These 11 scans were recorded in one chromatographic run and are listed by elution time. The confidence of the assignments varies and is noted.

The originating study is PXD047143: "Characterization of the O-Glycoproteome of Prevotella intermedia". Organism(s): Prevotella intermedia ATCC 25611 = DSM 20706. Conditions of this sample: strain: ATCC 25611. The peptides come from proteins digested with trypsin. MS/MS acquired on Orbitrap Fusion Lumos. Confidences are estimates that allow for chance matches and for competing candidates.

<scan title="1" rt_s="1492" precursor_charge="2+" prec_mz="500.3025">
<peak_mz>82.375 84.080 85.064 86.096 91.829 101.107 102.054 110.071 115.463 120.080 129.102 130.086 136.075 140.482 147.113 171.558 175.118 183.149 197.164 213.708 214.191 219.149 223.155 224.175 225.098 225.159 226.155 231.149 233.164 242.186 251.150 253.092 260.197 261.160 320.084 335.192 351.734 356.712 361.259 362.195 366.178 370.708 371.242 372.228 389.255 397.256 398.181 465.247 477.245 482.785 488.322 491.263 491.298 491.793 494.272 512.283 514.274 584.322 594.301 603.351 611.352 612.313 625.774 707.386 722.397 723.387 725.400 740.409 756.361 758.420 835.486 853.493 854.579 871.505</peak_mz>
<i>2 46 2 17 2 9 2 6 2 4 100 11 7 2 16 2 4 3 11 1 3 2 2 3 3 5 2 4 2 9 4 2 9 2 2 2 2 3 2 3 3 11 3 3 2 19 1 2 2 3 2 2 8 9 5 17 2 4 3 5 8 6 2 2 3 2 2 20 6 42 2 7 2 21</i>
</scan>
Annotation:
ion	m/z
y1 +K	147.11
y2 +I	260.20
y3 +H	397.26
y4 +N(+0.98)	512.28
y5 +V	611.35
y6 +F	758.42
y7 +L	871.51
b2 +KL	242.19
b3 +F	389.26
b4 +V	488.32
b5 +N(+0.98)	603.35
b6 +H	740.41
b6^2+	370.71
b7 +I	853.49
y1-H2O	129.10
y1-NH3	130.09
y4-H2O	494.27
b2-H2O	224.18
b2-NH3	225.16
b3-H2O	371.24
b3-NH3	372.23
b6-H2O	722.40
b6-NH3	723.39
b6-NH3^2+	362.20
b7-H2O	835.49
a1	101.11
a2	214.19
a3	361.26
precursor-H2O^2+	491.30
precursor-NH3^2+	491.79
int. HI-CO	223.16
int. N(+0.98)H-CO	225.10
int. LF-CO	233.16
int. HI	251.15
int. N(+0.98)H	253.09
int. LF	261.16
int. N(+0.98)HI	366.18
int. VN(+0.98)HI	465.25
immonium K-NH3	84.08
immonium L/I	86.10
immonium H	110.07
immonium F	120.08
Proposed sequence: KLFVN(+0.98)HIK (confidence 0.99)
Elemental formula: C48H78N12O11; Protein match: Large ribosomal subunit protein bL21 (rplU, A0A0T7ANU1); Protein's organism: Prevotella intermedia; Order not shown by the fragments: none

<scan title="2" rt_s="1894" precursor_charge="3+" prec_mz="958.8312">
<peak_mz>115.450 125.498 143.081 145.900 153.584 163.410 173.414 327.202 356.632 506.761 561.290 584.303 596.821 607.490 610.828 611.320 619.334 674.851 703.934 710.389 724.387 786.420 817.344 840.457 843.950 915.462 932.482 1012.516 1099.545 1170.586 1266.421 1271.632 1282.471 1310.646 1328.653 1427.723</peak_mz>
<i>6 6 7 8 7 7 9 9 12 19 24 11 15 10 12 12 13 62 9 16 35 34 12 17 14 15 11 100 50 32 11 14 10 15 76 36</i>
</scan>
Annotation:
ion	m/z
y8	786.42
y9 +E	915.46
y10 +P	1012.52
y10^2+	506.76
y11 +S	1099.55
y12 +A	1170.59
y13 +T	1271.63
y14 +G	1328.65
y15 +V	1427.72
b2 +AA	143.08
b6	584.30
b8 +K(+57.02)A	840.46
b11^2+ +GSH	561.29
b12^2+ +V	610.83
b13^2+ +Q	674.85
b14^2+ +V	724.39
y14-H2O	1310.65
b17-H2O^2+	843.95
int. VQV	327.20
Proposed sequence: AALDNVK(+57.02)AGSHVQVVGTASPEGGAALNQR (confidence 0.55); or AALDNVKAGSH(+57.02)VQVVGTASPEGGAALNQR (confidence 0.20)
Too few site-determining ions to place the modification firmly.

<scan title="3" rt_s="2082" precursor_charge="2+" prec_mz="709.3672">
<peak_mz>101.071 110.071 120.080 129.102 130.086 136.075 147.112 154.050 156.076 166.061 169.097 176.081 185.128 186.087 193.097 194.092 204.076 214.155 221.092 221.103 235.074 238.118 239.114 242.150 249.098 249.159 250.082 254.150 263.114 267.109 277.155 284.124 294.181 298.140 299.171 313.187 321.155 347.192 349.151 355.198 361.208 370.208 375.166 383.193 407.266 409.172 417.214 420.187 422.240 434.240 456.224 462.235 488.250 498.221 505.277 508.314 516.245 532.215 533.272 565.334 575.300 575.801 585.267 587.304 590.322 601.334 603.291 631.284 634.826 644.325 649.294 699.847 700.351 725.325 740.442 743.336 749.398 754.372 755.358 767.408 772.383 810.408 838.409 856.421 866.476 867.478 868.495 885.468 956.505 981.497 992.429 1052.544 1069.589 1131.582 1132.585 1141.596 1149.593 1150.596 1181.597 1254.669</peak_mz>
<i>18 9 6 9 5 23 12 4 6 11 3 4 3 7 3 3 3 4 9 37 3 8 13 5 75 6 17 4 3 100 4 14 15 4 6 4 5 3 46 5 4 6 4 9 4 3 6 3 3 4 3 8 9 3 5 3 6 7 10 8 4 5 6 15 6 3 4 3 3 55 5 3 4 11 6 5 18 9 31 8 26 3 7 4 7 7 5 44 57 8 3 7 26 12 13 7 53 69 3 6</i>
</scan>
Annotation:
ion	m/z
y1 +K	147.11
y3 +AE(+14.02)	361.21
y5 +PE	587.30
y6 +G	644.33
y7 +Q	772.38
y8 +I	885.47
y9 +A	956.51
y10 +L	1069.59
y12 +GQ	1254.67
b2 +YG	221.09
b3 +Q	349.15
b4 +L	462.24
b5 +A	533.27
y1-H2O	129.10
y1-NH3	130.09
y7-H2O	754.37
y7-NH3	755.36
y11-H2O^2+	590.32
b5-NH3	516.25
a2	193.10
a3	321.16
a4	434.24
a5	505.28
int. GPE	284.12
int. PEA	298.14
int. GQL	299.17
int. QLA	313.19
int. GQLA	370.21
immonium Q	101.07
immonium Y	136.08
Proposed sequence: YGQLAIQGPEAE(+14.02)K (confidence 0.45); or YGQLAIQGPE(+14.02)AEK (confidence 0.45)
Too few site-determining ions to place the modification firmly.
Protein match: Aminomethyltransferase (gcvT, A0A246ET92); Protein's organism: Prevotella intermedia

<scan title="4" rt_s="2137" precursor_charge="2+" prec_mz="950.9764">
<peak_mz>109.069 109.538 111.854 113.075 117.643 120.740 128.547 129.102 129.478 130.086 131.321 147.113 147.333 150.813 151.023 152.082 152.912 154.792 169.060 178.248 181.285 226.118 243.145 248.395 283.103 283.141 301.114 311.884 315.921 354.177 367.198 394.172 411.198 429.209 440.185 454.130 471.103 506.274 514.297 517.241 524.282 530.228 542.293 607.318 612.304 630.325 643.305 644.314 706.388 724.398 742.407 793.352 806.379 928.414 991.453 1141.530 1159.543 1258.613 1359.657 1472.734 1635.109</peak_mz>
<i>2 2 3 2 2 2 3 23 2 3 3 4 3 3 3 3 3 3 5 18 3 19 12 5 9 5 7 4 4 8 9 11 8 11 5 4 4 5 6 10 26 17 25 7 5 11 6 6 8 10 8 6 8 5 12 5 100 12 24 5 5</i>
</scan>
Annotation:
ion	m/z
y1 +K	147.11
y3 +YG	367.20
y4 +M(+31.99)	530.23
y5 +I	643.31
y6 +Y	806.38
y8 +GQ	991.45
y10 +PA	1159.54
y11 +V	1258.61
y12 +T	1359.66
y13 +I	1472.73
b3 +EGN	301.11
b4 +K	429.21
b5 +I	542.29
b7 +TV	742.41
y1-H2O	129.10
y1-NH3	130.09
b2-H2O	169.06
b3-H2O	283.10
b4-H2O	411.20
b5-H2O	524.28
b7-H2O	724.40
a5	514.30
int. PAG	226.12
int. NK	243.15
int. PAGQ	354.18
int. YIM(+31.99)	440.19
int. PAGQY	517.24
int. PAGQYI	630.33
Proposed sequence: EGNKITVPAGQYIM(+31.99)YGK (confidence 0.90)
Elemental formula: C84H133N21O27S; Order not shown by the fragments: E1-N3, P8-A9, G10-Q11, Y15-G16

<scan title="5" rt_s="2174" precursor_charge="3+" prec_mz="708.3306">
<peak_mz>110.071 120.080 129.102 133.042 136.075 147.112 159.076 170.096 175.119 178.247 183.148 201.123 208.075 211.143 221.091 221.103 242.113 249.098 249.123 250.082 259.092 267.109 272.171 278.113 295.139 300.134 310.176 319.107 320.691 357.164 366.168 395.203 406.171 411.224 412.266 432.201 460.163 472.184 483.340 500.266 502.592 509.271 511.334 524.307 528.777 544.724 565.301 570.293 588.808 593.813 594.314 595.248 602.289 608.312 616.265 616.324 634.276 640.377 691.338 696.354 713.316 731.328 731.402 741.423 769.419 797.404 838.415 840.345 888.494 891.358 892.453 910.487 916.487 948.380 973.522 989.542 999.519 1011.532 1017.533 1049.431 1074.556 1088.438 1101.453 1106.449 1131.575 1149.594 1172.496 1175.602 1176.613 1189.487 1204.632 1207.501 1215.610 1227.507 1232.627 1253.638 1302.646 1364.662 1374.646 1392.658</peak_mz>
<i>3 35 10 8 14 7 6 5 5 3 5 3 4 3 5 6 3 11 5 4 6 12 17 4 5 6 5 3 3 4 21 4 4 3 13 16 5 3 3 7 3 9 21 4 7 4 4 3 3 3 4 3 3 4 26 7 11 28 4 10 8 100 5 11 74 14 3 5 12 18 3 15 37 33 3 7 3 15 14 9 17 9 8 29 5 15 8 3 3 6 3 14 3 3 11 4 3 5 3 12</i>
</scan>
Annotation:
ion	m/z
y1 +R	175.12
y2 +P	272.17
y3 +C(+57.02)	432.20
y4 +W(+15.99)	634.28
y5 +P	731.33
y5^2+	366.17
y6 +C(+57.02)	891.36
y7 +G	948.38
y8 +T	1049.43
y9 +G	1106.45
y10 +T	1207.50
b4	412.27
b5 +V	511.33
b6 +E	640.38
b6^2+	320.69
b7 +E	769.42
b8 +F	916.49
b9 +T	1017.53
b9^2+	509.27
b10 +G	1074.56
b11 +T	1175.60
b12 +G	1232.63
b13 +C(+57.02)	1392.66
y4-H2O	616.27
y9-H2O	1088.44
y9-H2O^2+	544.72
y10-H2O	1189.49
y10-H2O^2+	595.25
b9-H2O	999.52
b9-H2O^2+	500.27
b10-H2O^2+	528.78
b13-H2O	1374.65
a5	483.34
a7	741.42
a8	888.49
a9	989.54
a12	1204.63
a13	1364.66
int. TG	159.08
int. FT	249.12
int. EE	259.09
int. PW(+15.99)	300.13
int. TGC(+57.02)	319.11
int. C(+57.02)PW(+15.99)	460.16
immonium F	120.08
immonium C(cam)	133.04
b11 13C	1176.61
Proposed sequence: RGVVVEEFTGTGC(+57.02)PW(+15.99)C(+57.02)PR (confidence 0.90)
Elemental formula: C91H139N27O28S2; Order not shown by the fragments: R1-V4

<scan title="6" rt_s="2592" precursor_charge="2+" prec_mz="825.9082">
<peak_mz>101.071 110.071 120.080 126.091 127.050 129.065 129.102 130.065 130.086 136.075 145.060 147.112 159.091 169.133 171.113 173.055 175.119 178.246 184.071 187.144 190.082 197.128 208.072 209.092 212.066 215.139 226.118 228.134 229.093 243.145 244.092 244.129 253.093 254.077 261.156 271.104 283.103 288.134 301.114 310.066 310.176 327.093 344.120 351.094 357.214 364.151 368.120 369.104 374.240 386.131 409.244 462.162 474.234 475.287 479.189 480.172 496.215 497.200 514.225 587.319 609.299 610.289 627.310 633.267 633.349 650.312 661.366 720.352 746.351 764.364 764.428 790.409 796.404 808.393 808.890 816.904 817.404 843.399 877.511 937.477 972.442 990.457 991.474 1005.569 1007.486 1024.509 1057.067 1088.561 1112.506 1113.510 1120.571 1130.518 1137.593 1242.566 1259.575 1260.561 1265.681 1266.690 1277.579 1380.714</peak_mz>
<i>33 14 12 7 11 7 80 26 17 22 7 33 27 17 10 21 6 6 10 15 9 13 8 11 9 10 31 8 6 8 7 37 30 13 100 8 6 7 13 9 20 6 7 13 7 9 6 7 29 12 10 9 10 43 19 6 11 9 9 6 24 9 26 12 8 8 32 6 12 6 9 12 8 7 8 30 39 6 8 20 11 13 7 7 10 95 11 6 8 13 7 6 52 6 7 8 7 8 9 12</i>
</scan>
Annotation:
ion	m/z
y1 +K	147.11
y2 +N	261.16
y3 +I	374.24
y4 +T	475.29
y5 +W	661.37
y6 +E	790.41
y7 +F	937.48
y8 +S	1024.51
y9 +I	1137.59
y10 +K	1265.68
y10^2+	633.35
y11 +D	1380.71
b2 +(+42.01)-NN	271.10
b3 +D	386.13
b4 +K	514.23
b5 +I	627.31
b8 +SFE	990.46
b10 +WT	1277.58
y1-H2O	129.10
y1-NH3	130.09
y2-H2O	243.15
y2-NH3	244.13
y3-NH3	357.21
y8-NH3	1007.49
y9-NH3	1120.57
b2-H2O	253.09
b2-NH3	254.08
b3-H2O	368.12
b3-NH3	369.10
b4-H2O	496.22
b4-NH3	497.20
b5-H2O	609.30
b7-H2O	843.40
b8-H2O	972.44
b10-H2O	1259.58
b10-NH3	1260.56
a1	129.07
precursor-H2O^2+	816.90
precursor-NH3^2+	817.40
int. TI-CO	187.14
int. TI-H2O	197.13
int. TI	215.14
int. IN	228.13
int. WT	288.13
int. SFE	364.15
immonium F	120.08
immonium W	159.09
y10 13C	1266.69
Proposed sequence: (+42.01)-NNDKISFEWTINK (confidence 0.70)

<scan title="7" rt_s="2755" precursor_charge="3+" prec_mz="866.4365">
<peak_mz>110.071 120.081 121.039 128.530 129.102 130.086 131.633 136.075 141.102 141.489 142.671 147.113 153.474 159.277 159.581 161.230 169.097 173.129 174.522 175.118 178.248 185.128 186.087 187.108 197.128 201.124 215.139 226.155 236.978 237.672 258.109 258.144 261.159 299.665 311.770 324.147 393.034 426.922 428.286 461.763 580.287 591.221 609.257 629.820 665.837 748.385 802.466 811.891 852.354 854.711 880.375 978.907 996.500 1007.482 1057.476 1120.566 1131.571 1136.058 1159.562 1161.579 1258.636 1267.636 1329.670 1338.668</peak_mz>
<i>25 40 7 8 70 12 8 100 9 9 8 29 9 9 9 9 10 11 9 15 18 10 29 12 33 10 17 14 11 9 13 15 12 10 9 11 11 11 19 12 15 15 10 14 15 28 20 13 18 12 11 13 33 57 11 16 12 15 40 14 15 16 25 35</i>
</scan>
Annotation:
ion	m/z
y1 +K	147.11
y6	748.39
y8 +MQ	1007.48
y9 +L	1120.57
y10 +F	1267.64
y11 +A	1338.67
b2 +KP	226.16
b10	996.50
b11 +Y	1159.56
b11^2+	580.29
b12 +V	1258.64
b12^2+	629.82
b13 +A	1329.67
y1-H2O	129.10
y1-NH3	130.09
y2-H2O	258.14
a11	1131.57
int. PA-CO	141.10
int. PA	169.10
int. TV-CO	173.13
int. TV	201.12
int. QE	258.11
int. FL	261.16
immonium F	120.08
immonium Y	136.08
Proposed sequence: KPTPADATVDYVAFLMQSEKQEK via the M+1 peak (confidence 0.90)
Elemental formula: C115H182N28O38S; Order not shown by the fragments: K1-P2, T3-D10, M16-Q17, S18-E22

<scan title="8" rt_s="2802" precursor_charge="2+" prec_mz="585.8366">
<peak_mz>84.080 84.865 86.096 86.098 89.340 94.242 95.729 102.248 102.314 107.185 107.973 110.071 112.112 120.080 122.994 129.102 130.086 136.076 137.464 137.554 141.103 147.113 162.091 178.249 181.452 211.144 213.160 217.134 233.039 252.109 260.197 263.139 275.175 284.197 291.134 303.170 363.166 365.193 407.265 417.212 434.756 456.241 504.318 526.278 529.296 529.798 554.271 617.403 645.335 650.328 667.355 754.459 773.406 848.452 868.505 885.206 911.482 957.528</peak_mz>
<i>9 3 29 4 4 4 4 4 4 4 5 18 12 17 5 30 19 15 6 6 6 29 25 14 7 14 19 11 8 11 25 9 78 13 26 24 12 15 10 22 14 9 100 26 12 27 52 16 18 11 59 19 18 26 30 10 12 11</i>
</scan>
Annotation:
ion	m/z
y1 +K	147.11
y2 +L	260.20
y3 +F	407.27
y4 +P	504.32
y5 +I	617.40
y6 +H	754.46
y7 +N	868.51
y7^2+	434.76
b2 +(+26.02)-LY	303.17
b3 +N	417.21
b4 +H	554.27
b5 +I	667.36
b7 +PF	911.48
b7^2+	456.24
y1-H2O	129.10
y1-NH3	130.09
b5-NH3	650.33
a1	112.11
a2	275.18
a4	526.28
int. IP	211.14
int. NH	252.11
int. NHI	365.19
immonium K-NH3	84.08
immonium L/I	86.10
immonium H	110.07
immonium F	120.08
immonium Y	136.08
Proposed sequence: (+26.02)-LYNHIPFLK (confidence 0.80)

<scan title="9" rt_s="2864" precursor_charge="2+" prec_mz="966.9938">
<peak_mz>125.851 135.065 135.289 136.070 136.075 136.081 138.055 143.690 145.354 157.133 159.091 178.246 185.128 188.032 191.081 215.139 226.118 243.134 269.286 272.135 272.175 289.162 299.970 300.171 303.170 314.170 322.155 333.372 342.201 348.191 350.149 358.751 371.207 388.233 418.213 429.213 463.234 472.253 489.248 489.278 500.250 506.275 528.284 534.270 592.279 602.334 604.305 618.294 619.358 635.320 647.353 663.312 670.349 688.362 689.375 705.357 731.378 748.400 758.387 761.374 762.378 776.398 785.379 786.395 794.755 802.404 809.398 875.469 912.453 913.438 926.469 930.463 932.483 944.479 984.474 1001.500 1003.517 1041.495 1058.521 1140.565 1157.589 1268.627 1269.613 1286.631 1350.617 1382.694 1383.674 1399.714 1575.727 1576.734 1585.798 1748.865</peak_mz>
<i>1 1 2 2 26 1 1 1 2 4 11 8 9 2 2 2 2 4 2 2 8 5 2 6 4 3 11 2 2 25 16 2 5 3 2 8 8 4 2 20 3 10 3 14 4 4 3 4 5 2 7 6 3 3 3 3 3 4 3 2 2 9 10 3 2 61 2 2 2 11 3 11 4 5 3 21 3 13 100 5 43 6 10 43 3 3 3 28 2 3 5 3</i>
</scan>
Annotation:
ion	m/z
y2 +RN	289.16
y3 +V	388.23
y4 +T	489.28
y5 +D	604.31
y6 +T	705.36
y7 +P	802.40
y8 +Q	930.46
y9 +A	1001.50
y10 +G	1058.52
y11 +V	1157.59
y12 +E	1286.63
y13 +L	1399.71
y14 +W	1585.80
y15 +Y	1748.87
b2 +AL	185.13
b3 +Y	348.19
b4 +W	534.27
b5 +L	647.35
b6 +E	776.40
b7 +V	875.47
b8 +G	932.48
b9 +A	1003.52
y2-NH3	272.14
y3-NH3	371.21
y4-NH3	472.25
y7-NH3	785.38
y8-H2O	912.45
y8-NH3	913.44
y9-NH3	984.47
y10-NH3	1041.50
y11-NH3	1140.57
y12-H2O	1268.63
y12-NH3	1269.61
y13-NH3	1382.69
b6-H2O	758.39
a2	157.13
a4	506.28
a5	619.36
a6	748.40
int. LE-CO	215.14
int. QP	226.12
int. LE	243.13
int. WL-CO	272.18
int. WL	300.17
int. YW-CO	322.16
int. LEV	342.20
int. YW	350.15
int. WLE	429.21
int. LYW	463.23
int. WLEV	528.28
int. YWLE	592.28
int. PTDTVR	670.35
immonium Y	136.08
immonium W	159.09
Proposed sequence: ALYWLEVGAQPTDTVRN (confidence 0.99)
Elemental formula: C87H133N23O27; Protein match: Small ribosomal subunit protein bS16 (rpsP, A0A2A6ECG5); Protein's organism: Prevotella intermedia; Order not shown by the fragments: A1-L2, R16-N17

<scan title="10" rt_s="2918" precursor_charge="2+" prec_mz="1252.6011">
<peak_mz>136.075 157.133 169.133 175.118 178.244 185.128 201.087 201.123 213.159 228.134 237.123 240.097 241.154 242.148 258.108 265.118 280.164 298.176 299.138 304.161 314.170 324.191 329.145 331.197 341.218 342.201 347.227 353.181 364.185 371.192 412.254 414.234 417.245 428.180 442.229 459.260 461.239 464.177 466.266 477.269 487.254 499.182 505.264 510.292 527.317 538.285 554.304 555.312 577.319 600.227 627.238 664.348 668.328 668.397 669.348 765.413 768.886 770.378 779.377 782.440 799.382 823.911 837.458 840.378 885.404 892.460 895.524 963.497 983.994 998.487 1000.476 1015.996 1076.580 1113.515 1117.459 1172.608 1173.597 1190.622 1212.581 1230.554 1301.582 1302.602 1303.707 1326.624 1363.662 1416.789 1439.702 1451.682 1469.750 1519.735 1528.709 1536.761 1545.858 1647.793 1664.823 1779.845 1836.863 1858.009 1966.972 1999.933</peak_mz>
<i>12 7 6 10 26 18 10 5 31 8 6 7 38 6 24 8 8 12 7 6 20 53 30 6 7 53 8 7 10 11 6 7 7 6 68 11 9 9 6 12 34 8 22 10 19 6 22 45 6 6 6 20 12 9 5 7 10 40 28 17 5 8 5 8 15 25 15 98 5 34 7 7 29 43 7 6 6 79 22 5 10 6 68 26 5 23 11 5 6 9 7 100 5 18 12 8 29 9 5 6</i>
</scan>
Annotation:
ion	m/z
y1 +R	175.12
y2 +E	304.16
y3 +L	417.25
y4 +H	554.30
y6 +SE	770.38
y7 +D	885.40
y8 +L	998.49
y9 +D	1113.52
y10 +V	1212.58
y11 +N	1326.62
y12 +L	1439.70
y13 +P	1536.76
y13^2+	768.89
y14 +Q	1664.82
y15 +D	1779.85
y16 +G	1836.86
y17 +Y	1999.93
y17^2+	1000.48
b2 +(+26.02)-TL	241.15
b3 +T	342.20
b4 +Y	505.26
b5 +Y	668.33
b7 +GD	840.38
y13-NH3	1519.74
y14-NH3	1647.79
y14-H2O^2+	823.91
b3-H2O	324.19
b4-H2O	487.25
a2	213.16
a4	477.27
int. LN	228.13
int. TY-CO	237.12
int. TY	265.12
int. NVD	329.15
int. TYY	428.18
int. LNVD	442.23
int. YGDQ	464.18
int. YYGD	499.18
immonium Y	136.08
Proposed sequence: (+26.02)-TLTYYGDQPLNVDLDSEHLER (confidence 0.90)
Order not shown by the fragments: T1-L2, S16-E17

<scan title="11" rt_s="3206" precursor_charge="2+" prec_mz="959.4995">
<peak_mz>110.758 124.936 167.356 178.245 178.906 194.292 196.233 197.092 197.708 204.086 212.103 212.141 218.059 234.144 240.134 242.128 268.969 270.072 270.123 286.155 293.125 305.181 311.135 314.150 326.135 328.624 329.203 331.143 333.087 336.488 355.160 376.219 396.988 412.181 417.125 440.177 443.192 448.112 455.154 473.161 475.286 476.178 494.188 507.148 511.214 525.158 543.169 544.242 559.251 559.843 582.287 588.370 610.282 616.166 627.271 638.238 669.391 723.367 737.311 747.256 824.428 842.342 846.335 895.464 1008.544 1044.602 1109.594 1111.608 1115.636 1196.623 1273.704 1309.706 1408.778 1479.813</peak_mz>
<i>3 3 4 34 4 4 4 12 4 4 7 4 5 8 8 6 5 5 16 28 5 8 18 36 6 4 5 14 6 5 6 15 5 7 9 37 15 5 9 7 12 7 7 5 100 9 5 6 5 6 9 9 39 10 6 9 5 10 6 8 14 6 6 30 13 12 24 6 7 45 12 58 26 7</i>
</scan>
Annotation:
ion	m/z
y2 +SK	234.14
y3 +A	305.18
y4 +A	376.22
y5 +V	475.29
y6 +L	588.37
y10	1044.60
y11 +A	1115.64
y13 +GT	1273.70
b2 +(+26.02)-TW	314.15
b3 +E	443.19
b4 +T	544.24
b5-H2O	627.27
a2	286.16
Proposed sequence: (+26.02)-TWETTGTASLQQLVAASK (confidence 0.45); or (+26.02)-TWETTGTASLQQIVAASK (confidence 0.45)
Leucine and isoleucine cannot be told apart here.